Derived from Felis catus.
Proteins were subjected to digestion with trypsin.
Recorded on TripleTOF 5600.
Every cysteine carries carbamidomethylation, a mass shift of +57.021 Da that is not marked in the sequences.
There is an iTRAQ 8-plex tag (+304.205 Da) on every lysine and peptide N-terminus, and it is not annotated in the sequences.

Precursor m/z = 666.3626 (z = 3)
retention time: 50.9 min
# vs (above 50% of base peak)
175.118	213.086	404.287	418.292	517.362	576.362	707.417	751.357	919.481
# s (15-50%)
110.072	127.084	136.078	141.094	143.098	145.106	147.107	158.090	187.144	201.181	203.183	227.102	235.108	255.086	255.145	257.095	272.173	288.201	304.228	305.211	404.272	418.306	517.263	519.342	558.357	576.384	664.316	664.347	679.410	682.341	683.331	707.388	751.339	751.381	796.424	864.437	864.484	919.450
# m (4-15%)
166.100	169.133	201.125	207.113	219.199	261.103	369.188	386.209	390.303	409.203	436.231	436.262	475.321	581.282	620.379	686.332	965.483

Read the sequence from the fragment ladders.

The precursor at m/z 666.3626 with charge 3+ has a neutral mass of 1996.066 Da.

y series (read from the C-terminus; start 19.018, water plus a proton):
y1 175.118: +156.100 = R
y2 272.173: +97.055 = P
y3 386.209: +114.036 = N
y4 517.263: +131.054 = M
y5 664.316: +147.053 = F
y6 751.357: +87.041 = S
y7 864.437: +113.080 = L/I
y8 965.483: +101.046 = T
From: last y ion; to: whole peptide (MH+); difference: 1031.59 = an unresolved gap

b ladder, starting at 1.007 for a proton, read from the N-terminus:
b1 418.292: +417.285 = L/I with the terminal +304.21
b2 519.342: +101.050 = T
b3 576.362: +57.020 = G
b4 707.417: +131.055 = M
b6 919.481: +212.064 = possibly D + P

Given the precursor mass, the b ion at 919.481 and the y ion at 965.483 break bonds that are 113.12 apart: L/I

These singly charged ions give only part of the sequence: LTGM[212.064]LTLSFMNPR. Read L as L or I.

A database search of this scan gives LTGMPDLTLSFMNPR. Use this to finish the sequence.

212.064: PD, 212.080 by calculation
Peptide mass: 1996.043 Da (calculated).

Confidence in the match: very likely
Matched peaks:
175.118,y1
272.173,y2
386.209,y3
517.263,y4
664.316,y5
751.357,y6
864.437,y7
965.483,y8
418.292,b1
519.342,b2
576.362,b3
707.417,b4
919.481,b6
158.090,y1-NH3
255.145,y2-NH3
369.188,y3-NH3
558.357,b3-H2O
390.303,a1
679.410,a4
305.211,intact tag